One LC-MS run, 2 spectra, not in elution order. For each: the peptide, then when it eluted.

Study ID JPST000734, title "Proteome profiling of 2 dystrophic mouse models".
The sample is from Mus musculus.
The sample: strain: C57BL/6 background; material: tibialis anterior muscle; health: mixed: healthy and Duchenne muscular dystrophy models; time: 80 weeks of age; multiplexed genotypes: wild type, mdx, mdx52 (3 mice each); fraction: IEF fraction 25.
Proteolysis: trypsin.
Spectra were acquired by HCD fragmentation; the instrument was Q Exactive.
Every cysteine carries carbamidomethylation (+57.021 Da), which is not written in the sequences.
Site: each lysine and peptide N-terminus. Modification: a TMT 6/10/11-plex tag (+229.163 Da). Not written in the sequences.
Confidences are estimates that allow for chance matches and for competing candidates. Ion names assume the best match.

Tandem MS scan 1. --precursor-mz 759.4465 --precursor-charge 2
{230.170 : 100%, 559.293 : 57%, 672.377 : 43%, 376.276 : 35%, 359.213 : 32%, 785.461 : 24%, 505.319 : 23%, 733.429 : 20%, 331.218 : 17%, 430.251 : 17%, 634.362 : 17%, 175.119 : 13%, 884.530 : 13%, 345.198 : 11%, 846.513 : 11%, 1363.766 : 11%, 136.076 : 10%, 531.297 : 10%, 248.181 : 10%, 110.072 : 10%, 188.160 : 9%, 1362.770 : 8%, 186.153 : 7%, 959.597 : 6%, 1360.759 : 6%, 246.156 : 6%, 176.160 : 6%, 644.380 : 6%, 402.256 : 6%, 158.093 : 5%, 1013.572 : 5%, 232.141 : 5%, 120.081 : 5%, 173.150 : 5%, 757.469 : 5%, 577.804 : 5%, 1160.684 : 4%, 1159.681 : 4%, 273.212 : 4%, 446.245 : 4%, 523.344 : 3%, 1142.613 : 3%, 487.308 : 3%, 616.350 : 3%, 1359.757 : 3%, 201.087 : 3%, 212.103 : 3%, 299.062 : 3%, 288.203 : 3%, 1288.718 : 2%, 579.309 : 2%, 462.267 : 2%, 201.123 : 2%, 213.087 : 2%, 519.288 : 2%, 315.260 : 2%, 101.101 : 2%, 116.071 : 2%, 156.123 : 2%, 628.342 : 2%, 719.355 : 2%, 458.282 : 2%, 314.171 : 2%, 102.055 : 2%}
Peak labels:
m/z 376.276: y1 +K
m/z 505.319: y2 +E
m/z 634.362: y3 +E
m/z 733.429: y4 +V
m/z 846.513: y5 +I
m/z 959.597: y6 +L
m/z 1159.681: y8 +AE
m/z 359.213: b1 +E
m/z 430.251: b2 +A
m/z 559.293: b3 +E
m/z 672.377: b4 +L
m/z 785.461: b5 +I
m/z 884.530: b6 +V
m/z 1013.572: b7 +E
m/z 1142.613: b8 +E
m/z 487.308: y2-H2O
m/z 616.350: y3-H2O
m/z 331.218: a1
m/z 402.256: a2
m/z 531.297: a3
m/z 644.380: a4
m/z 757.469: a5
m/z 201.087: internal AE
m/z 314.171: internal AEL
m/z 102.055: imm E
m/z 230.170: cleaved tag
m/z 1160.684: y8 M+1
ID: EAELIVEEK
Certainty: confident, 99%
RT (min): 42.4

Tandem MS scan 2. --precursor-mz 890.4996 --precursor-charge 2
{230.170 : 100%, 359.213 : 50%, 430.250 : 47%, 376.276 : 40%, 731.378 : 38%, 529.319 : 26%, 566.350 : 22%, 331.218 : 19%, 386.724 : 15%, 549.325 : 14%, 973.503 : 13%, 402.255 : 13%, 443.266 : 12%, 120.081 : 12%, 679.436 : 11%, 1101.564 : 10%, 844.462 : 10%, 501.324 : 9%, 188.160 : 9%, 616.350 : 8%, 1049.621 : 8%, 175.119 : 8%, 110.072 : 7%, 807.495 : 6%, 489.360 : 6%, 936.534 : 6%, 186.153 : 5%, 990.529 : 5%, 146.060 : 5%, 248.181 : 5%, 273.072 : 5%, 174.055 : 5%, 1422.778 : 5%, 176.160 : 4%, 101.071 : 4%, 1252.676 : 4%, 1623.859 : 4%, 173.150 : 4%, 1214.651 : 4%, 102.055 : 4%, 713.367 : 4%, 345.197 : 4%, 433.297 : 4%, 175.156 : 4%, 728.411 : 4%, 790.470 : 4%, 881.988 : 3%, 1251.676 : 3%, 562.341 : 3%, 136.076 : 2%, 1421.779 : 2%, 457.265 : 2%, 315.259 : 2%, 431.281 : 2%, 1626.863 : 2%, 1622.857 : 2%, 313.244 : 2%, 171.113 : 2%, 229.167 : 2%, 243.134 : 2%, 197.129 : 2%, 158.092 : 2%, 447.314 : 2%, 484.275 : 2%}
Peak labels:
m/z 376.276: y1 +K
m/z 566.350: y2 +W[Trp->Kynurenin]
m/z 679.436: y3 +L
m/z 807.495: y4 +Q
m/z 936.534: y5 +E
m/z 1049.621: y6 +L
m/z 1251.676: y8 +SD
m/z 1421.779: y10 +AV
m/z 359.213: b1 +E
m/z 430.250: b2 +A
m/z 529.319: b3 +V
m/z 616.350: b4 +S
m/z 731.378: b5 +D
m/z 844.462: b6 +L
m/z 973.503: b7 +E
m/z 1101.564: b8 +Q
m/z 1214.651: b9 +L
m/z 549.325: y2-NH3
m/z 790.470: y4-NH3
m/z 713.367: b5-H2O
m/z 331.218: a1
m/z 402.255: a2
m/z 501.324: a3
m/z 881.988: precursor-NH3²⁺
m/z 171.113: internal AV
m/z 243.134: internal LE
m/z 484.275: internal LEQL
m/z 101.071: imm Q
m/z 102.055: imm E
m/z 230.170: cleaved tag
m/z 1252.676: y8 M+1
ID: EAVSDLEQLW[Trp->Kynurenin]K
Certainty: probable, 90%
RT (min): 54.7